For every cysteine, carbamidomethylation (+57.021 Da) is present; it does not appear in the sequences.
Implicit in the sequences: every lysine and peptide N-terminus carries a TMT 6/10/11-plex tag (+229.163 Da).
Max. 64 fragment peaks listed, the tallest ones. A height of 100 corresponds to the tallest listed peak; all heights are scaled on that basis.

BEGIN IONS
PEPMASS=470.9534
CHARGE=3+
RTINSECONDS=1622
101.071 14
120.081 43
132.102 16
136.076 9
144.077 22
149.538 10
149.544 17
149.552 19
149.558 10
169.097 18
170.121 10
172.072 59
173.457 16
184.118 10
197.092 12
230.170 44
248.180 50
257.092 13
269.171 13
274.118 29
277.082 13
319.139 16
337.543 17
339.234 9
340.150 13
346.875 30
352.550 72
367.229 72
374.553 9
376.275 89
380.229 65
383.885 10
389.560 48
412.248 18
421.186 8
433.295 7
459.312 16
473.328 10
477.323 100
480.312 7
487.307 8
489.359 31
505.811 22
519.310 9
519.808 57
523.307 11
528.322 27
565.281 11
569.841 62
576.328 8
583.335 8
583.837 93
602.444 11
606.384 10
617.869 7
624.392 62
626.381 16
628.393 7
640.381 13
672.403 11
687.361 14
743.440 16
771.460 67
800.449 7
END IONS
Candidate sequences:
- HLELANQK	0.75
Annotated peaks:
| m/z | ion |
|---|---|
| 376.275 | y1 +K |
| 367.229 | b1 +H |
| 184.118 | b1^2 |
| 480.312 | b2 +L |
| 487.307 | y2-NH3 |
| 339.234 | a1 |
| 101.071 | immonium Q |
| 230.170 | whole tag |

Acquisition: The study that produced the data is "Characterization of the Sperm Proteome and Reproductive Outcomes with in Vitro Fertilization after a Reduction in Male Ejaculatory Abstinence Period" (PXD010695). The analysed material came from Homo sapiens. Sample details: material: sperm from semen; clinical group: normal. The protease used was trypsin. The instrument was Orbitrap Fusion, and the fragmentation method was HCD.